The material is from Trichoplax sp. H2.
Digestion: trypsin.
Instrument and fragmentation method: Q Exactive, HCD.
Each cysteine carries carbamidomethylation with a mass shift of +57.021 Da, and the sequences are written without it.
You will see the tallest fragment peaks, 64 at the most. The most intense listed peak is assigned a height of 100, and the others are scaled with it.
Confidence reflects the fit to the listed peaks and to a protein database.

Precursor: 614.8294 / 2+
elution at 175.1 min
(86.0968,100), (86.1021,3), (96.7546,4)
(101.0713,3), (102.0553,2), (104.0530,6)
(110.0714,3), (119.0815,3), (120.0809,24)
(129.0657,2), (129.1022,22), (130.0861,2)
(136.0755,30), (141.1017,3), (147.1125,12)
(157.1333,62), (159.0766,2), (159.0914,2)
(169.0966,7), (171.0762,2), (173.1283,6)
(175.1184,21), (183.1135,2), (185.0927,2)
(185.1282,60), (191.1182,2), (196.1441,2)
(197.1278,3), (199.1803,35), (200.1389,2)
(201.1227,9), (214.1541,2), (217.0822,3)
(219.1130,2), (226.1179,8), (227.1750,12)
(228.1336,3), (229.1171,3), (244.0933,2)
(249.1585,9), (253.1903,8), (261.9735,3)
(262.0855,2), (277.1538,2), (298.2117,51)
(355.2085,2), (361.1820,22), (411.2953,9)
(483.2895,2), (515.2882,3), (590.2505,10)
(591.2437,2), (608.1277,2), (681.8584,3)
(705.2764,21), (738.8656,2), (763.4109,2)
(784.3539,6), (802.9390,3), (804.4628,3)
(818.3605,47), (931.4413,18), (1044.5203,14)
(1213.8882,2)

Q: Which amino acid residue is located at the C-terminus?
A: R, that is, arginine.

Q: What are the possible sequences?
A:
- AILILDNDGER, confident, 99%

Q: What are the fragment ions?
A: imm L/I (86.0968) | imm E (102.0553) | a_2 (157.1333) | y_1 (175.1184) | b_2 (185.1282) | int(IL-28) (199.1803) | int(LD-28) (201.1227) | int(IL) (227.1750) | int(LD) (229.1171) | b_3 (298.2117) | y_3 (361.1820) | b_4 (411.2953) | y_5 (590.2505) | y_6 (705.2764) | y_7 (818.3605) | y_8 (931.4413) | y_9 (1044.5203)

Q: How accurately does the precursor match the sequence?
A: Using the theoretical m/z of 614.8302, one obtains an error of -1.4 ppm.

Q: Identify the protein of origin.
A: Coatomer subunit zeta (TRIADDRAFT_63405, B3S8Q3, Trichoplax adhaerens), residues 15 to 25.

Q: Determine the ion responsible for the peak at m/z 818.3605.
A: The identity of the m/z 818.3605 peak is y_7: the last 7 residues (LDNDGER), charge 1+.